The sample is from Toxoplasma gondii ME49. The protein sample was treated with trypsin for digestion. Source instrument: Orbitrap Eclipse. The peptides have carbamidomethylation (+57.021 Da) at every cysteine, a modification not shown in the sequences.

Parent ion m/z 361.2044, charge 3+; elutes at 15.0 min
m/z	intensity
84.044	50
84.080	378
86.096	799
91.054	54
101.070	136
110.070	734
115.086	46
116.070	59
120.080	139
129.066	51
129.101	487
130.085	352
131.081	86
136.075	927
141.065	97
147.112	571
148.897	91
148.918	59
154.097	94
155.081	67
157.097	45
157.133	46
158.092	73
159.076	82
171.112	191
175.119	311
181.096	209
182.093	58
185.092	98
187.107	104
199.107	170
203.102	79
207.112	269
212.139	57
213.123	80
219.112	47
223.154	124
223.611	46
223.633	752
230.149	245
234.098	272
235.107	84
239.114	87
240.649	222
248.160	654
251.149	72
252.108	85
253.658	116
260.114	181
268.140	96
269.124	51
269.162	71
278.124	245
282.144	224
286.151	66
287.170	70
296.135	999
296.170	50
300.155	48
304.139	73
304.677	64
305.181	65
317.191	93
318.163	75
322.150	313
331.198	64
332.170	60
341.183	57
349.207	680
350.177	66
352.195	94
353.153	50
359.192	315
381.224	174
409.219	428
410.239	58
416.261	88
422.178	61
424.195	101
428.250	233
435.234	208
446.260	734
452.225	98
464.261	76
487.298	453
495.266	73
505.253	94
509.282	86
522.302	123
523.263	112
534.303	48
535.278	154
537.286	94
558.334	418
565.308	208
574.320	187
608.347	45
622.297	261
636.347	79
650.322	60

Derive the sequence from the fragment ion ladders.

Given a precursor m/z of 361.2044 and a charge of 3+, the neutral mass equals 1080.591 Da.

The y series goes from the C-terminus, and its starting value is water plus a proton (19.018):
y1 147.112: +128.094 = K
y2 248.160: +101.048 = T
y3 349.207: +101.047 = T
y4 446.260: +97.053 = P
y(n) 574.320: +128.060 = a gap that fits Q, or A + G (order open)
Last y ion to whole peptide (MH+): 507.28 = an unresolved gap

b ladder from the N-terminus, baseline proton = 1.007:
b2 159.076: +158.069 = a gap that fits A + S, or G + T (order open)
b3 296.135: +137.059 = H
b4 409.219: +113.084 = L/I
b(n) 565.308: +156.089 = a gap that fits R, or G + V (order open)
b(n) 636.347: +71.039 = A

Given the precursor mass, the b ion at 409.219 and the y ion at 574.320 break bonds that are 99.07 apart: V
Given the precursor mass, the b ion at 565.308 and the y ion at 574.320 break bonds that are 57.02 apart: G

Reading, N- to C-terminus: {158.069}HLVGAPTTK (unresolved stretches are given as masses). Mass does not tell L from I, so L stands for either.

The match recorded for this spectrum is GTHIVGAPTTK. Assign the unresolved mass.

GT weighs 158.069, for the gap of 158.069.
Whole peptide: calculated 1080.593 Da, measured 1080.591.

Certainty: 99%
Assigned peaks: imm K-NH3 (84.080); imm L/I (86.096); int(GA-CO) (101.070); imm H (110.070); y2-NH3++ (116.070); int(GA) (129.066); y1-H2O (129.101); y1-NH3 (130.085); a2 (131.081); b2-H2O (141.065); y1 (147.112); int(VG) (157.097); b2 (159.076); int(PT-CO) (171.112); int(PT-H2O) (181.096); int(TT-H2O) (185.092); int(PT) (199.107); int(TT) (203.102); int(HI-CO) (223.154); y4++ (223.633); y2-H2O (230.149); int(TH) (239.114); y2 (248.160); int(HI) (251.149); a3 (268.140); b3-H2O (278.124); int(PTT-H2O) (282.144); b3 (296.135); int(PTT) (300.155); y3-H2O (331.198); y3 (349.207); int(THI) (352.195); a4 (381.224); b4 (409.219); y4-H2O (428.250); y4 (446.260); b6 (565.308); y6 (574.320); a7 (608.347); b7 (636.347)